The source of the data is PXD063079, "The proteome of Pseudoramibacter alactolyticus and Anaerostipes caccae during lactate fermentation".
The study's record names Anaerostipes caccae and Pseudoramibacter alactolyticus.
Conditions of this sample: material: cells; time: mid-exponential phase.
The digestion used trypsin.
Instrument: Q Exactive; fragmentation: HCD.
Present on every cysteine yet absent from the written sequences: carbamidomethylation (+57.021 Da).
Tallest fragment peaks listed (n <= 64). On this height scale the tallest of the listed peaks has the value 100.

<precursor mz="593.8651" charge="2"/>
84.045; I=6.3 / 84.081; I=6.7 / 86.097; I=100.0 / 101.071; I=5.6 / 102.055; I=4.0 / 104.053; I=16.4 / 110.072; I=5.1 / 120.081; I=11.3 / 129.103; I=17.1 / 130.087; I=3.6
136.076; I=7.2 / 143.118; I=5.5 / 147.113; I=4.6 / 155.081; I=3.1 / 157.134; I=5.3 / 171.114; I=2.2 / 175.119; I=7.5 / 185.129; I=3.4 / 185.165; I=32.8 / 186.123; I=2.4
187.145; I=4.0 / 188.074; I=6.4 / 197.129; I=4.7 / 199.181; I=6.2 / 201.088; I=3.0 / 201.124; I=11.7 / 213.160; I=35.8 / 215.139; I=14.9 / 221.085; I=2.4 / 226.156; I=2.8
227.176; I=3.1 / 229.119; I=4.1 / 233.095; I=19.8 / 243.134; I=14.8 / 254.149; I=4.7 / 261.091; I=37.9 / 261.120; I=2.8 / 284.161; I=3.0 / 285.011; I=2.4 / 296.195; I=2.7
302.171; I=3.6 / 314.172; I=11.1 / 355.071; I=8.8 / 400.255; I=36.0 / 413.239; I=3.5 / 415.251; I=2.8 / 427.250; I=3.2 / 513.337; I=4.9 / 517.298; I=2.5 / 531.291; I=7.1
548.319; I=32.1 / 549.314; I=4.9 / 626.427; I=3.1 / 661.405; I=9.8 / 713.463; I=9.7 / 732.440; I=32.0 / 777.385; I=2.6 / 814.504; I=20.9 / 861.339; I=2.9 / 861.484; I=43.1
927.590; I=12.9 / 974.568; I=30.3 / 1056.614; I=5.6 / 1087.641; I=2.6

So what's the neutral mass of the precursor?
1185.716 Da. Working: subtract the proton mass 1.00728 from the m/z, then multiply by 2.

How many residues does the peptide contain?
A total of 10 residues.

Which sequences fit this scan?
VLIEALPYIR (prob. 0.99)

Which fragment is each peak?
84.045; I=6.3 Imm-E-H2O / 84.081; I=6.7 ? / 86.097; I=100.0 Imm-L/I / 101.071; I=5.6 ? / 102.055; I=4.0 Imm-E / 104.053; I=16.4 ? / 110.072; I=5.1 ? / 120.081; I=11.3 ? / 129.103; I=17.1 ? / 130.087; I=3.6 ?
136.076; I=7.2 Imm-Y / 143.118; I=5.5 ? / 147.113; I=4.6 ? / 155.081; I=3.1 ? / 157.134; I=5.3 AL-CO internal / 171.114; I=2.2 ? / 175.119; I=7.5 y(1) / 185.129; I=3.4 AL internal / 185.165; I=32.8 a(2) / 186.123; I=2.4 ?
187.145; I=4.0 ? / 188.074; I=6.4 ? / 197.129; I=4.7 ? / 199.181; I=6.2 LI-CO internal / 201.088; I=3.0 EA internal / 201.124; I=11.7 ? / 213.160; I=35.8 b(2) / 215.139; I=14.9 IE-CO internal / 221.085; I=2.4 ? / 226.156; I=2.8 ?
227.176; I=3.1 LI internal / 229.119; I=4.1 ? / 233.095; I=19.8 ? / 243.134; I=14.8 IE internal / 254.149; I=4.7 ? / 261.091; I=37.9 ? / 261.120; I=2.8 ? / 284.161; I=3.0 ? / 285.011; I=2.4 ? / 296.195; I=2.7 ?
302.171; I=3.6 ? / 314.172; I=11.1 IEA internal / 355.071; I=8.8 ? / 400.255; I=36.0 ? / 413.239; I=3.5 ? / 415.251; I=2.8 ? / 427.250; I=3.2 ? / 513.337; I=4.9 ? / 517.298; I=2.5 ? / 531.291; I=7.1 y(4)-NH3
548.319; I=32.1 y(4) / 549.314; I=4.9 ? / 626.427; I=3.1 ? / 661.405; I=9.8 y(5) / 713.463; I=9.7 ? / 732.440; I=32.0 y(6) / 777.385; I=2.6 ? / 814.504; I=20.9 ? / 861.339; I=2.9 ? / 861.484; I=43.1 y(7)
927.590; I=12.9 ? / 974.568; I=30.3 y(8) / 1056.614; I=5.6 ? / 1087.641; I=2.6 ?

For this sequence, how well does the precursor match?
A theoretical m/z of 593.8633 puts the error at +2.9 ppm.